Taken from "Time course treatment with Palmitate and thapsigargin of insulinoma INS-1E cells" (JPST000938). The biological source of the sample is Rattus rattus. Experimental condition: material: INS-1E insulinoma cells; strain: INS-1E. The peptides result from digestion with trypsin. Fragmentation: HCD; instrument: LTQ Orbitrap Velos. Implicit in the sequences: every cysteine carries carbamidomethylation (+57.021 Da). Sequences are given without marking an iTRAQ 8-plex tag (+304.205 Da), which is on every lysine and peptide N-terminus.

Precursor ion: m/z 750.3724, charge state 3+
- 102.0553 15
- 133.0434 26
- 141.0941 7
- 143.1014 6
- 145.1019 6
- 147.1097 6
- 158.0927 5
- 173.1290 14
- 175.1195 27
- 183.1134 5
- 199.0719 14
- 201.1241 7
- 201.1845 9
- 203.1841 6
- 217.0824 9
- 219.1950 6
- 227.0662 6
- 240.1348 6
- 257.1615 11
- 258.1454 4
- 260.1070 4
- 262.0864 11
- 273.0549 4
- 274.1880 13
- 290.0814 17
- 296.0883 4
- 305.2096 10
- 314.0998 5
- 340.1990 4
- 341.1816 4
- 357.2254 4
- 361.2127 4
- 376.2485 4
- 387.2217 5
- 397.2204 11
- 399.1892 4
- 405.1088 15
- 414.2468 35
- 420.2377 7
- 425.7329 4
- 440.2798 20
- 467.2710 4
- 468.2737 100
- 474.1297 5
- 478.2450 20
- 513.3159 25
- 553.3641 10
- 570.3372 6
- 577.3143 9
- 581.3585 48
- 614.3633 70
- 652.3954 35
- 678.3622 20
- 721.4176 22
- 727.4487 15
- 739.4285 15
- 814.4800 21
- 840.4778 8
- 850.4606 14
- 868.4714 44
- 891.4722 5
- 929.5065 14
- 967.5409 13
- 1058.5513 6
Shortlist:
1. YIASEVCEDSITVGM(ox)VR (99%)
Modifications: oxidation on M15 | Calculated mass: 2248.1022 Da | Precursor error: -3.0 ppm | Intensity explained: 86% | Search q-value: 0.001 | Measured neutral mass: 2248.095 Da | Residues whose order the peaks leave open: C7-I11, G14-M15
Identified fragments: {"imm(E)": 102.0553, "imm(C(cam))": 133.0434, "y(1)-17": 158.0927, "internal SI-28": 173.1290, "y(1)": 175.1195, "internal SI-18": 183.1134, "internal SE-18": 199.0719, "internal SI": 201.1241, "internal SE": 217.0824, "internal TVG-18": 240.1348, "y(2)-17": 257.1615, "internal TVG": 258.1454, "internal VC": 260.1070, "internal CE-28": 262.0864, "y(2)": 274.1880, "internal CE": 290.0814, "tag ion": 305.2096, "y(3)-64": 357.2254, "y(7)-18^2": 387.2217, "internal CED": 405.1088, "y(4)-64": 414.2468, "a(1)": 440.2798, "b(1)": 468.2737, "y(4)": 478.2450, "y(5)-64": 513.3159, "a(2)": 553.3641, "y(5)": 577.3143, "b(2)": 581.3585, "y(6)-64": 614.3633, "b(3)": 652.3954, "y(6)": 678.3622, "b(4)-18": 721.4176, "y(7)-64": 727.4487, "b(4)": 739.4285, "y(8)-64": 814.4800, "a(5)": 840.4778, "b(5)-18": 850.4606, "b(5)": 868.4714, "y(9)-64": 929.5065, "b(6)": 967.5409, "y(10)-64": 1058.5513}